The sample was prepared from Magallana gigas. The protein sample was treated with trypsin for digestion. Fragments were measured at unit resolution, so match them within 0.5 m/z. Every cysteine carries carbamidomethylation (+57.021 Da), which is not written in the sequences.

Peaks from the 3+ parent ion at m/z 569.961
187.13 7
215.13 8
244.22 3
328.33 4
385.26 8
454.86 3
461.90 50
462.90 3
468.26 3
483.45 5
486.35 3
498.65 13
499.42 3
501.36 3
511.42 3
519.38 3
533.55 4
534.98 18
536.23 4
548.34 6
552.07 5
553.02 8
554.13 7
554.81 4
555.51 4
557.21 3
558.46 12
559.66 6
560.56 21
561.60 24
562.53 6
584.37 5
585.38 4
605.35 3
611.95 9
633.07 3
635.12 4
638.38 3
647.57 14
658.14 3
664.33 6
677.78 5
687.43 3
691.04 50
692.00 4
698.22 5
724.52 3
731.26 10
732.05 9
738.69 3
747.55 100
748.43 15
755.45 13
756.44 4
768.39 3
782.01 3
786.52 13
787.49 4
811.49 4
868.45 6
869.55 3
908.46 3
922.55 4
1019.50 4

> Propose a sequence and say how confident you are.
TLLSANADPGIHNEAGK
Est. probability: 0.99

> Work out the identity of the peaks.
461.90 y9++; 519.38 y10++; 554.81 y11++; 611.95 y12++; 647.57 y13++; 691.04 y14++; 747.55 y15++; 498.65 y15+++; 215.13 b2+; 486.35 b5+; 786.52 b8+; 468.26 b5-H2O+; 787.49 b8+ isotope

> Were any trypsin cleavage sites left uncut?
It has none.